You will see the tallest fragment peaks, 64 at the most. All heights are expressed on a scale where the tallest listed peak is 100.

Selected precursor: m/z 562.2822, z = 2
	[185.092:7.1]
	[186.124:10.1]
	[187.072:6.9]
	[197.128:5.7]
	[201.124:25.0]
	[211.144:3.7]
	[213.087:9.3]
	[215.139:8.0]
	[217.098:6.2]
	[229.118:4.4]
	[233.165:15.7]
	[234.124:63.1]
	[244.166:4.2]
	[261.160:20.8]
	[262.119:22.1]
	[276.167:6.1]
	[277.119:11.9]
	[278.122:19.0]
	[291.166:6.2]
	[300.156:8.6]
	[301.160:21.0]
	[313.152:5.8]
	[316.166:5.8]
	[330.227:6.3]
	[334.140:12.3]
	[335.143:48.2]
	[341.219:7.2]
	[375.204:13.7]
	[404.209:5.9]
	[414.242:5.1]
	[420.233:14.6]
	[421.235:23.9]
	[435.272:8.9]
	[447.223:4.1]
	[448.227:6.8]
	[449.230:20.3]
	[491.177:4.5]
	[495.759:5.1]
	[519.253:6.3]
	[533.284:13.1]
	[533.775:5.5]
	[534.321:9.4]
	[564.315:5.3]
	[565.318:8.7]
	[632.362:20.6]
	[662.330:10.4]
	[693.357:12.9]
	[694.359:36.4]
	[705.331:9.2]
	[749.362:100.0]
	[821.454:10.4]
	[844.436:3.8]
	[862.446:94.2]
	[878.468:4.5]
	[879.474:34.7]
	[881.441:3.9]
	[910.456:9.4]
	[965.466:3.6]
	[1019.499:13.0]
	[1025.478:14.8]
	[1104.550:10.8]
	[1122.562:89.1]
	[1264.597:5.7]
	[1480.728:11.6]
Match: NFISENIMR
Estimated probability: 99%
Molecular formula: C48H78N14O15S
Backbone bonds with an ion: 4 of 8
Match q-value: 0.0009
Protein match: Atypical kinase COQ8, mitochondrial (COQ8, P27697)
Location: 323-331
Protein's organism: Saccharomyces cerevisiae
Observed mass: 1122.550 Da
Order not shown by the fragments: N1-F2, N6-R9
Matched peaks:
	[185.092:7.1] <unknown>
	[186.124:10.1] <unknown>
	[187.072:6.9] <unknown>
	[197.128:5.7] <unknown>
	[201.124:25.0] <unknown>
	[211.144:3.7] <unknown>
	[213.087:9.3] <unknown>
	[215.139:8.0] <unknown>
	[217.098:6.2] <unknown>
	[229.118:4.4] <unknown>
	[233.165:15.7] <unknown>
	[234.124:63.1] <a2>
	[244.166:4.2] <unknown>
	[261.160:20.8] <unknown>
	[262.119:22.1] <b2>
	[276.167:6.1] <unknown>
	[277.119:11.9] <unknown>
	[278.122:19.0] <unknown>
	[291.166:6.2] <unknown>
	[300.156:8.6] <unknown>
	[301.160:21.0] <unknown>
	[313.152:5.8] <unknown>
	[316.166:5.8] <unknown>
	[330.227:6.3] <unknown>
	[334.140:12.3] <unknown>
	[335.143:48.2] <unknown>
	[341.219:7.2] <unknown>
	[375.204:13.7] <b3>
	[404.209:5.9] <unknown>
	[414.242:5.1] <unknown>
	[420.233:14.6] <unknown>
	[421.235:23.9] <unknown>
	[435.272:8.9] <unknown>
	[447.223:4.1] <unknown>
	[448.227:6.8] <unknown>
	[449.230:20.3] <unknown>
	[491.177:4.5] <unknown>
	[495.759:5.1] <unknown>
	[519.253:6.3] <unknown>
	[533.284:13.1] <y4>
	[533.775:5.5] <unknown>
	[534.321:9.4] <unknown>
	[564.315:5.3] <unknown>
	[565.318:8.7] <unknown>
	[632.362:20.6] <unknown>
	[662.330:10.4] <y5>
	[693.357:12.9] <unknown>
	[694.359:36.4] <unknown>
	[705.331:9.2] <unknown>
	[749.362:100.0] <y6>
	[821.454:10.4] <unknown>
	[844.436:3.8] <y7-H2O>
	[862.446:94.2] <y7>
	[878.468:4.5] <unknown>
	[879.474:34.7] <unknown>
	[881.441:3.9] <unknown>
	[910.456:9.4] <unknown>
	[965.466:3.6] <unknown>
	[1019.499:13.0] <unknown>
	[1025.478:14.8] <unknown>
	[1104.550:10.8] <unknown>
	[1122.562:89.1] <unknown>
	[1264.597:5.7] <unknown>
	[1480.728:11.6] <unknown>

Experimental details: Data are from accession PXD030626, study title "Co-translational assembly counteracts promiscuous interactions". Species of origin: Saccharomyces cerevisiae. Sample conditions: material: affinity pull-down eluate. Digestion of the proteins employed trypsin. Run on Orbitrap Fusion Lumos. Multiply charged fragments may be listed at their singly charged m/z, since the data were charge-deconvoluted.